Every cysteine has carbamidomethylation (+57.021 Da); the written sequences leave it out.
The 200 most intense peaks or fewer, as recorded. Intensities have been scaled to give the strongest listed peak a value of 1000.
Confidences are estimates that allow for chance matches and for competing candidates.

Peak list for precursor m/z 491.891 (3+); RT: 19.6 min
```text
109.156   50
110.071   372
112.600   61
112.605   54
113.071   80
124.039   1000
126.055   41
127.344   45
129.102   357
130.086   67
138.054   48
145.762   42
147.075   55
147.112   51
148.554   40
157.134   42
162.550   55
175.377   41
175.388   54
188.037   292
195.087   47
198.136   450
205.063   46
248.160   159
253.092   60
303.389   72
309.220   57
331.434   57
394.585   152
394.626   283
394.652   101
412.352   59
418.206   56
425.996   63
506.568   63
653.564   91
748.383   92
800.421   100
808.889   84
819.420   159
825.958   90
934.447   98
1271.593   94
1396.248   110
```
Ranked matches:
* GM[+15.9949]PTHDASGNELTK - highly likely, 90%
Modified residues: oxidation on M2 | Share of listed intensity explained: 26% | Bonds covered: 6 of 13 | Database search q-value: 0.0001 | Measured neutral mass: 1472.651 Da
Annotated peaks:
147.112 → y1
248.160 → y2
748.383 → y7
819.420 → y8
934.447 → y9
205.063 → b2
129.102 → y1-18
130.086 → y1-17
110.071 → immonium H

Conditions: Taxon: Schistosoma mansoni. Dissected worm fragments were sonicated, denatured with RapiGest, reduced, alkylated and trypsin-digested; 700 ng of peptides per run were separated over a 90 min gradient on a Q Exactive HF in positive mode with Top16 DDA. Experimental condition: material: esophageal fragment of adult worm; time: adult, 45 days after mouse infection. Digest: trypsin. Measured on Q Exactive HF.